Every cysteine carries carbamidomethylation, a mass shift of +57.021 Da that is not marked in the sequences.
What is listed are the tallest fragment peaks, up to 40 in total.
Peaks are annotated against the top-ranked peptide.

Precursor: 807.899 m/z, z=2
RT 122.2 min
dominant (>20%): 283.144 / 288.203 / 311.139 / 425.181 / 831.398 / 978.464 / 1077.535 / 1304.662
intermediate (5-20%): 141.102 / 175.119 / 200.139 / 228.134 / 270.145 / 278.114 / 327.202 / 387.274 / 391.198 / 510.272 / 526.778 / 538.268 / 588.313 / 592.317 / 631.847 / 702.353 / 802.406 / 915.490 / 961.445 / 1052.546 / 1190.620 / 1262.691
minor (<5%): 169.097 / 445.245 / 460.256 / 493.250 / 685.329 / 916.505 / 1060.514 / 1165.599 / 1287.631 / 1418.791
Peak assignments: 175.119 [y1] | 288.203 [y2] | 460.256 [y4] | 588.313 [y5] | 702.353 [y6] | 831.398 [y7] | 978.464 [y8] | 1077.535 [y9] | 1190.620 [y10] | 1304.662 [y11] | 311.139 [b2] | 425.181 [b3] | 538.268 [b4] | 685.329 [y6-17] | 961.445 [y8-17] | 1060.514 [y9-17] | 1287.631 [y11-17] | 283.144 [a2] | 510.272 [a4] | 200.139 [int(NL-28)] | 228.134 [int(NL)] | 278.114 [int(YN)] | 327.202 [int(NLV)] | 391.198 [int(YNL)]
Match: FYNLVFENQGDLR
Certainty: very high
Mods: none
Chemical formula: C74H107N19O22
Theoretical neutral mass: 1613.7838 Da
Intensity explained: 83%
Bond coverage: 10 of 12
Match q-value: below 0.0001
Order not shown by the fragments: F1-Y2, G10-D11

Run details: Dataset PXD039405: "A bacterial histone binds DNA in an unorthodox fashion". Sample conditions: organism: Bdellovibrio bacteriovorus; material: cells; extract: whole cell extract; method: Q Exactive, HCD, 120 min gradient. Proteins were subjected to digestion with trypsin. Peptides were fragmented with HCD.